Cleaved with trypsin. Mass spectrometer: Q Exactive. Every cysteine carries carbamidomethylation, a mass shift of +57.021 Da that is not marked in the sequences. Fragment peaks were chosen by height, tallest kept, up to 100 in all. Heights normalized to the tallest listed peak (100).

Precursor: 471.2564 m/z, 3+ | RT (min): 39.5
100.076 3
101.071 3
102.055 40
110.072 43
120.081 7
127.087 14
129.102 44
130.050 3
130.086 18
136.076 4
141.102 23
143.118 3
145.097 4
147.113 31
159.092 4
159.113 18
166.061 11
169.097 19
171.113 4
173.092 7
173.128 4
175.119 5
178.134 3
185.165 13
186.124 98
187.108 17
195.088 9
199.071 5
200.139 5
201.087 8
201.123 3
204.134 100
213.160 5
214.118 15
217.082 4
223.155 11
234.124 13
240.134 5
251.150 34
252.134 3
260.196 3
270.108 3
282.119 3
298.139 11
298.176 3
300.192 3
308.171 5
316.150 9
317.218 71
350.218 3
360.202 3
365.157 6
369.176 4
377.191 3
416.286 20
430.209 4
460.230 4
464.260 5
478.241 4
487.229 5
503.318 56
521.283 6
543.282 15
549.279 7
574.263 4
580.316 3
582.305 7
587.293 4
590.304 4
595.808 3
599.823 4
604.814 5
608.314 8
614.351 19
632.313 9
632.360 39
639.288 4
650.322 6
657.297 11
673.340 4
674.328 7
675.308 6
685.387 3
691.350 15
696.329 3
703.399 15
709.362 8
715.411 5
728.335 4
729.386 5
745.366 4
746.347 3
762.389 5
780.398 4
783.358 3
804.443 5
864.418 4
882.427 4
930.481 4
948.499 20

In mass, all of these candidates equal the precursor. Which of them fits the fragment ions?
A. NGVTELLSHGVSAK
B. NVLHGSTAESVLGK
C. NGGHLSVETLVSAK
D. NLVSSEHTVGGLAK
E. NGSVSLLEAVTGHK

Candidate B: NVLHGSTAESVLGK. Compare the matched b and y ions: 1 for A, 19 for B, 1 for C, 2 for D and 1 for E.

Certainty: secure
Ions assigned:
102.055	immonium E
110.072	immonium H
129.102	y1-H2O
130.086	y1-NH3
143.118	internal LG-CO
145.097	internal TA-CO
147.113	y1
159.113	y3^2
171.113	internal LG
173.092	internal TA
185.165	internal VL-CO
186.124	a2
187.108	y2-NH3
195.088	internal HG
199.071	internal ES-H2O
201.087	internal AE
204.134	y2
213.160	internal VL
214.118	b2
217.082	internal ES
223.155	internal LH-CO
251.150	internal LH
282.119	internal HGS
298.139	internal ESV-H2O
300.192	y3-NH3
308.171	y6-NH3^2
316.150	internal ESV
317.218	y3
350.218	internal VLH
416.286	y4
464.260	b4
503.318	y5
521.283	b5
543.282	y11^2
580.316	a6
590.304	b6-H2O
595.808	b12-H2O^2
599.823	y12^2
604.814	b12^2
608.314	b6
614.351	y6-H2O
632.360	y6
685.387	y7-H2O
691.350	b7-H2O
703.399	y7
709.362	b7
762.389	b8-H2O
780.398	b8
804.443	y8
930.481	y10-H2O
948.499	y10